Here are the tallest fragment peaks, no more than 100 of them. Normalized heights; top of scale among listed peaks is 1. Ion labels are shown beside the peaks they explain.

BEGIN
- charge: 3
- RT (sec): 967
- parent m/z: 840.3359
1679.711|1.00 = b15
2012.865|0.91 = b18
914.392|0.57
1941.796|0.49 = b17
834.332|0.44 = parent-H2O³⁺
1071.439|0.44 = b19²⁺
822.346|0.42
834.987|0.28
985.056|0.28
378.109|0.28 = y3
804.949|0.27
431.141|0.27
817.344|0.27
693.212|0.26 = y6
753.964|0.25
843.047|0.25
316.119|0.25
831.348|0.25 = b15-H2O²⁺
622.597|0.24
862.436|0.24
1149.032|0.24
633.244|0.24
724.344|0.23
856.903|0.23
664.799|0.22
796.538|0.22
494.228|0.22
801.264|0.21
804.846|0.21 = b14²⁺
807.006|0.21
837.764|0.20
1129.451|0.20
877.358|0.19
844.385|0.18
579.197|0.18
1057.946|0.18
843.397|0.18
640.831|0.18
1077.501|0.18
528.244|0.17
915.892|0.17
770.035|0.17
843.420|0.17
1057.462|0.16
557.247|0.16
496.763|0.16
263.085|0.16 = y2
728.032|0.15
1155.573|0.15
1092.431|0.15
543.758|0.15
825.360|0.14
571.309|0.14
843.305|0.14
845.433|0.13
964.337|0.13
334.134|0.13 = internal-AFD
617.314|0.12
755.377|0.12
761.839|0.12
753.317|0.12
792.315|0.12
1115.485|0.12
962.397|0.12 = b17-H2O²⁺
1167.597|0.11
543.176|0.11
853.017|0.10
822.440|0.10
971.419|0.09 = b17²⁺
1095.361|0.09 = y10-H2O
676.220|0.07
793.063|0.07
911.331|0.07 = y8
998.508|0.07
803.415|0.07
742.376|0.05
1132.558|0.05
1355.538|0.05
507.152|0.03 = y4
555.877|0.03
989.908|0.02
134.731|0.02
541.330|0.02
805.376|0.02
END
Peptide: FTAHLDKDFDSEDSAFDAEDDE (90%)
Modified residues: none | Error: -2.9 ppm | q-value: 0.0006 | Neutral mass: 2517.986 Da | Residues whose order the peaks leave open: F1-S14, D21-E22

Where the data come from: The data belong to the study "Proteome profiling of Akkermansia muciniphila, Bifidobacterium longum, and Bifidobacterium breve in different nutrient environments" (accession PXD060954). Sampled organism(s): Akkermansia muciniphila ATCC BAA-835. Sample details: strain: ATCC BAA-835; treatment: monoculture; medium: BHI base medium; material: cell pellet; time: 24 h. Protease: trypsin. Note that the instrument was timsTOF Pro.